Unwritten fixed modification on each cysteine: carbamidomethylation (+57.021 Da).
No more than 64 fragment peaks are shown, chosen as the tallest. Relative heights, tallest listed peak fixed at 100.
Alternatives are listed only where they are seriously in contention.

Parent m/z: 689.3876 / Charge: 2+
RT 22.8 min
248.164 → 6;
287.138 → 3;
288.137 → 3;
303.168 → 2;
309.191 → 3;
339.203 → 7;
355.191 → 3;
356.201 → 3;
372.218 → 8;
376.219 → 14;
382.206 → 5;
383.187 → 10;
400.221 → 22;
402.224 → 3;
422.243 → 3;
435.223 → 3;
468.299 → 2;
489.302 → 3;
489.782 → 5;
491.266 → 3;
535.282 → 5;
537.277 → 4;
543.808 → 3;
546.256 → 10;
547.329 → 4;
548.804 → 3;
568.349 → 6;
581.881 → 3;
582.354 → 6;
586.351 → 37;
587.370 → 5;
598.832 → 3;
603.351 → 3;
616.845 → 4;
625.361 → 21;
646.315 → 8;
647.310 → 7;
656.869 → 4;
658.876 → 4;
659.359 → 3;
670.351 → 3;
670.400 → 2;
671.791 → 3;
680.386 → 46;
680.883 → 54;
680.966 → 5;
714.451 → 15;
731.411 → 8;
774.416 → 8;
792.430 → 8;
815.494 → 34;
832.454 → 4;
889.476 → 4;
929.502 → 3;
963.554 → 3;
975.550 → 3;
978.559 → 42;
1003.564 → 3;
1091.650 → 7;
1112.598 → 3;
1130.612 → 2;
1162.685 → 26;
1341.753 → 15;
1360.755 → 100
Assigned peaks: 248.164 y2; 287.138 b3; 339.203 PIQ internal; 376.219 y3; 382.206 b4-H2O; 383.187 b4-NH3; 400.221 b4; 435.223 SALY internal; 489.302 y4; 489.782 y8++; 546.256 b5-NH3; 568.349 y5-H2O; 586.351 y5; 616.845 y11-NH3++; 625.361 y11++; 646.315 b6-H2O; 647.310 b6-NH3; 680.386 parent-H2O++; 680.883 parent-NH3++; 714.451 y6; 774.416 b7-H2O; 792.430 b7; 815.494 y7; 889.476 b8; 978.559 y8; 1091.650 y9; 1112.598 b10-H2O; 1130.612 b10; 1162.685 y10
Peptide candidates:
1. QSALYTKPIQTK 99%
Mods: none
Bond coverage: 10 of 11
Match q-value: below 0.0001

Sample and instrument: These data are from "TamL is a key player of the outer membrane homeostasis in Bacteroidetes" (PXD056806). In terms of species, the sample is from Flavobacterium johnsoniae. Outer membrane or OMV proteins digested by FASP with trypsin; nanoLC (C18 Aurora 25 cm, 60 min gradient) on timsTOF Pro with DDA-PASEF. Conditions of this sample: medium: CYE medium. Digest: trypsin. For these measurements the instrument was timsTOF Pro.